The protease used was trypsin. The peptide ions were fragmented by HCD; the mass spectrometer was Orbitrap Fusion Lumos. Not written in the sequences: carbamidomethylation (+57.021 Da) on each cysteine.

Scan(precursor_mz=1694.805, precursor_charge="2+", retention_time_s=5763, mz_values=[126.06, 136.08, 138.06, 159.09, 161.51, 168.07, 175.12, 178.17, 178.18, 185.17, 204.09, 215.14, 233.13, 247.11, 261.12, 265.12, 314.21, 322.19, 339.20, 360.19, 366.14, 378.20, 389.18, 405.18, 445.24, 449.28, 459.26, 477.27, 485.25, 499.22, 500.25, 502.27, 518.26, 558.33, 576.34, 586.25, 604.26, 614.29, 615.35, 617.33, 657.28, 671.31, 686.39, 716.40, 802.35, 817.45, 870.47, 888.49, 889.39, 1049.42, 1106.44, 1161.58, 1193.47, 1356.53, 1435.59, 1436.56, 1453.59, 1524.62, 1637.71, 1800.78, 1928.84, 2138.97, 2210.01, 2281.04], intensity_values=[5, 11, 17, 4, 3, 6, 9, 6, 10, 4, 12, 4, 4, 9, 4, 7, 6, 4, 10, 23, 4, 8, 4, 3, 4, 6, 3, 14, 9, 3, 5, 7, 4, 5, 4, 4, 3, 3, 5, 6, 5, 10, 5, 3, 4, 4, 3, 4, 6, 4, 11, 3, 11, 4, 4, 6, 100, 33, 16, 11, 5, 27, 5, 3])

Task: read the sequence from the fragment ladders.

Neutral precursor mass: 3387.595 Da, from m/z 1694.805 at charge 2+.

Starting from water plus a proton (19.018), the y series reads from the C-terminus:
y1 175.12: +156.10 = R
y2 322.19: +147.07 = F
y3 485.25: +163.06 = Y
y4 614.29: +129.04 = E
y5 671.31: +57.02 = G
y7 889.39: +218.08 = perhaps A + M(+15.99), or M + S (order unknown)
y8 1049.42: +160.03 = C(+57.02)
y9 1106.44: +57.02 = G
y10 1193.47: +87.03 = S
y11 1356.53: +163.06 = Y
y12 1453.59: +97.06 = P
y13 1524.62: +71.03 = A
y14 1637.71: +113.09 = L/I
y15 1800.78: +163.07 = Y
y16 1928.84: +128.06 = Q
y18 2138.97: +210.13 = perhaps L/I + P (order unknown)
y19 2210.01: +71.04 = A
y20 2281.04: +71.03 = A
Final y -> MH+: 1107.56 = a stretch of undetermined residues

b ladder, read from the N-terminal end, beginning with a proton (1.007):
b2 265.12: +264.11 = perhaps T + Y (order unknown)
b3 378.20: +113.08 = L/I
b4 477.27: +99.07 = V
b5 576.34: +99.07 = V

Between the cleavages of b 576.34 and y 2281.04, by the precursor mass: 532.23 = a stretch of undetermined residues

These steps get as far as (264.11 Da)LVV(532.23 Da)AA(210.13 Da)QYLAPYSGC(218.08 Da)GEYFR, leaving the gaps open. L stands for leucine or isoleucine, which have the same mass.

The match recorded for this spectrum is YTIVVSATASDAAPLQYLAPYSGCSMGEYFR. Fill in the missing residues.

YT accounts for the 264.11 gap (calc. 264.111).
SATASD accounts for the 532.23 gap (calc. 532.213).
PL accounts for the 210.13 gap (calc. 210.137).
SM accounts for the 218.08 gap (calc. 218.073).
The peptide's calculated mass is 3387.579 Da.

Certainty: very strong
Annotation: immonium Y at 136.08; y1 at 175.12; internal-TI at 215.14; internal-PY-CO at 233.13; b2-H2O at 247.11; internal-PY at 261.12; b2 at 265.12; internal-TIV at 314.21; y2 at 322.19; internal-PLQ at 339.20; b3-H2O at 360.19; b3 at 378.20; internal-PYSG at 405.18; internal-YLAP at 445.24; a4 at 449.28; b4-H2O at 459.26; b4 at 477.27; y3 at 485.25; internal-PLQY at 502.27; b5-H2O at 558.33; b5 at 576.34; y4 at 614.29; internal-PLQYL at 615.35; y5 at 671.31; internal-PLQYLA at 686.39; b7-H2O at 716.40; b8-H2O at 817.45; b9-H2O at 888.49; y7 at 889.39; y8 at 1049.42; y9 at 1106.44; b12-H2O at 1161.58; y10 at 1193.47; y11 at 1356.53; y12-H2O at 1435.59; y12-NH3 at 1436.56; y12 at 1453.59; y13 at 1524.62; y14 at 1637.71; y15 at 1800.78; y16 at 1928.84; y18 at 2138.97; y19 at 2210.01; y20 at 2281.04